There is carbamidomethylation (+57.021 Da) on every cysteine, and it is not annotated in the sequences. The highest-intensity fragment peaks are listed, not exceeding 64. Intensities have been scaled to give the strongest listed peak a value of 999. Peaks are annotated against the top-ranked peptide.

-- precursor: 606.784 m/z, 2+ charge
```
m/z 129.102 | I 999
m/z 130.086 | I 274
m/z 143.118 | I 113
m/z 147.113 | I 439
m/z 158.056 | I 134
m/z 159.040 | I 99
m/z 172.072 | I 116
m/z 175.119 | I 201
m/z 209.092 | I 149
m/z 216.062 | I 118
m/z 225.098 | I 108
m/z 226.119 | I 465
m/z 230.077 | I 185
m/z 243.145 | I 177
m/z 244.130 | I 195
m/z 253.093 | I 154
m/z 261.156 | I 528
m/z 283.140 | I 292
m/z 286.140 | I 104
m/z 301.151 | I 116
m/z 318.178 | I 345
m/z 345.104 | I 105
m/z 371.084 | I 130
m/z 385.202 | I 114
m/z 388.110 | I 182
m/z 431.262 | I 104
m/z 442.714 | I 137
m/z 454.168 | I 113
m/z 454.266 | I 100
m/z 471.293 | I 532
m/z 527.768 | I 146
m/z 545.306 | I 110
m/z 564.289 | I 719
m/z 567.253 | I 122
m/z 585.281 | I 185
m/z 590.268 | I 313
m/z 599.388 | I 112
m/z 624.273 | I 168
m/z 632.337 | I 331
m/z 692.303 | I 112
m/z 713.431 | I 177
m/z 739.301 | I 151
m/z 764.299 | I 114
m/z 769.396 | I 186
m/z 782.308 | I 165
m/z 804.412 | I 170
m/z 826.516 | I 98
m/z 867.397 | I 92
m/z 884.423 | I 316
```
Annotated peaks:
y_1-18	129.102
y_1-17	130.086
y_1	147.113
b_1	159.040
b_2	216.062
y_2-18	243.145
y_2-17	244.130
y_2	261.156
GID internal	286.140
a_3	301.151
y_3	318.178
y_7^2	385.202
y_4	431.262
y_8^2	442.714
DHSN internal	454.168
y_10^2	527.768
y_5	545.306
y_6	632.337
b_7-18	764.299
y_7	769.396
b_7	782.308
y_8-17	867.397
y_8	884.423
Leading candidate: [+43.0058]-DGIDHSNIGNK
Match confidence: 99%
Close rivals: -
Elemental formula: C48H77N17O20
Bonds covered: 10 of 10
Neutral mass: 1211.553 Da

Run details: The analysed material came from Homo sapiens. Experimental condition: clinical group: histologically normal; time: adult; material: CD4+ T cells; extract: basic reversed-phase peptide fractionation; method: basic reversed-phase fractionation, LTQ Orbitrap Elite; fraction: 06. Enzyme: trypsin. The technique used to fragment the peptides was HCD.